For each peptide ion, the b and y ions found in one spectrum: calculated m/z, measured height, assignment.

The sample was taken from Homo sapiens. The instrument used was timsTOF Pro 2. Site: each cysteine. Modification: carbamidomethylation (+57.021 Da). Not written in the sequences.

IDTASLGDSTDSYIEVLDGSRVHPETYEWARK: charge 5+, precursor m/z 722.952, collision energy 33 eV
330.166 21 b3
401.203 63 b4
488.235 30 b5
560.330 53 y4
590.293 100 y9(2+)
601.319 43 b6
658.341 46 b7
689.373 80 y5
773.368 68 b8
829.924 41 y13(2+)
858.434 81 y14(2+)
860.400 39 b9
915.948 90 y15(2+)
961.447 59 b10
972.490 21 y16(2+)
1022.024 34 y17(2+)
1076.474 14 b11
1082.526 38 y8
1086.545 54 y18(2+)
1143.087 84 y19(2+)
1163.506 41 b12
1179.579 39 y9
1216.582 87 b23(2+)
1268.135 55 y21(2+)
1326.570 41 b13

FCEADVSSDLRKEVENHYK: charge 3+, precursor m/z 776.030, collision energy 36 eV
308.106 100 b2
310.176 54 y2
437.149 45 b3
447.235 51 y3
508.186 47 b4
523.767 77 y8(2+)
561.278 55 y4
623.213 54 b5
658.359 74 y10(2+)
690.321 53 y5
722.281 27 b6
759.389 83 y12(2+)
769.351 73 b13(2+)
789.389 47 y6
802.905 49 y13(2+)
852.439 46 y14(2+)
909.953 73 y15(2+)
918.432 91 y7
945.471 81 y16(2+)
1008.958 63 b17(2+)
1009.993 98 y17(2+)
1011.372 57 b9
1090.008 39 y18(2+)
1090.489 46 b18(2+)

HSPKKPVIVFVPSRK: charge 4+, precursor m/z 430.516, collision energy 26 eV
225.098 30 b2
289.674 52 b5(2+)
303.214 39 y2
390.246 33 y3
444.277 52 b8(2+)
487.299 100 y4
493.811 40 b9(2+)
567.345 34 b10(2+)
571.358 31 y10(2+)
578.341 29 b5
586.367 27 y5
733.436 43 y6
774.462 33 b7
791.496 34 y14(2+)
832.504 20 y7
887.546 29 b8
945.588 10 y8

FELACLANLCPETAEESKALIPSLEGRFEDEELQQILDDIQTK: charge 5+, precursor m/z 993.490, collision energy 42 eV
248.160 42 y2
376.219 100 y3
390.202 91 b3
489.303 88 y4
601.325 52 y10(2+)
604.330 47 y5
621.270 86 b5
719.357 75 y6
734.354 49 b6
805.391 45 b7
832.441 66 y7
919.434 19 b8
945.525 61 y8
1032.518 17 b9
1060.529 73 y17(2+)
1073.584 27 y9
1181.077 58 b21(2+)
1302.145 48 y22(2+)
1358.687 73 y23(2+)
1415.229 92 y24(2+)
1422.693 61 b26(2+)